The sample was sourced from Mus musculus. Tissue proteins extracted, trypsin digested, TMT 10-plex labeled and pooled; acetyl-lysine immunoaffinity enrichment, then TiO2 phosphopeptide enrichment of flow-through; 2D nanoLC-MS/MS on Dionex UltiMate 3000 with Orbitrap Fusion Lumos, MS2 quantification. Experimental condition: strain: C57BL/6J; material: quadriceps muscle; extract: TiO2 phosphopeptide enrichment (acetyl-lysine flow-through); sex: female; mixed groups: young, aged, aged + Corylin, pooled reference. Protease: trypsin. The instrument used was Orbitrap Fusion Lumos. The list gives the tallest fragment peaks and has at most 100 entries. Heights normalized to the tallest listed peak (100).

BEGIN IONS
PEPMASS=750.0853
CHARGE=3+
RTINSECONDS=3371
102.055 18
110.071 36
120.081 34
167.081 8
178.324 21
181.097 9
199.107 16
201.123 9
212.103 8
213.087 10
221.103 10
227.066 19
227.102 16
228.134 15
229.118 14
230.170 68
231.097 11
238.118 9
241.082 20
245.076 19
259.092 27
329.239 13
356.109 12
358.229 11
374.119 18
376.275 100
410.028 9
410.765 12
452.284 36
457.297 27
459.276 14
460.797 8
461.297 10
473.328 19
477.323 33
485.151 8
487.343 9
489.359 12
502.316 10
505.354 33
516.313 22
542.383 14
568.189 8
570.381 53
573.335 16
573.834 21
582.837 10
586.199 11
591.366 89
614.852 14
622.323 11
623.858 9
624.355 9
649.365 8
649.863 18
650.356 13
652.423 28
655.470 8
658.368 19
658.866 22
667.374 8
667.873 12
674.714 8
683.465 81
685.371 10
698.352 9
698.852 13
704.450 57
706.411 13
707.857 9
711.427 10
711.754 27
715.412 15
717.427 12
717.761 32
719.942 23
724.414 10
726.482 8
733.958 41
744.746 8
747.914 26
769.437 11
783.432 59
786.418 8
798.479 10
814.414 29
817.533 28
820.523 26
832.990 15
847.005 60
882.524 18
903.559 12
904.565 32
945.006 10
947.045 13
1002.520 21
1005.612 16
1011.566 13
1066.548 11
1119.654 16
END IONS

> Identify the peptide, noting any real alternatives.
(+229.16)-VQLLHT(+79.97)QNTSLINTK(+229.16) - 0.99

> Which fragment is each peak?
110.071 H immonium, 230.170 tag ion, 329.239 b1, 376.275 y1, 410.765 b5++, 452.284 b6-H3PO4++, 457.297 b2, 477.323 y2, 516.313 b7-H3PO4++, 542.383 a3, 570.381 b3, 573.335 b8-H3PO4++, 573.834 b8-H3PO4++ isotope, 591.366 y3, 622.323 b8++, 623.858 b9-H3PO4++, 624.355 y9++, 655.470 a4, 667.374 b10-H3PO4++, 667.873 b10-H3PO4++ isotope, 683.465 b4, 704.450 y4, 717.427 parent-H3PO4+++, 817.533 y5, 820.523 b5, 903.559 b6-H3PO4, 904.565 y6, 1005.612 y7, 1119.654 y8

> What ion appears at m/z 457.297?
mz=457.297; ion=b2; description=the first 2 residues (VQ), charge 1+

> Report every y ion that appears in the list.
y1, y2, y3, y4, y5, y6, y7, y8 and y9.

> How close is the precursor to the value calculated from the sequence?
By calculation the m/z is 750.0871, which means an error of -2.4 ppm.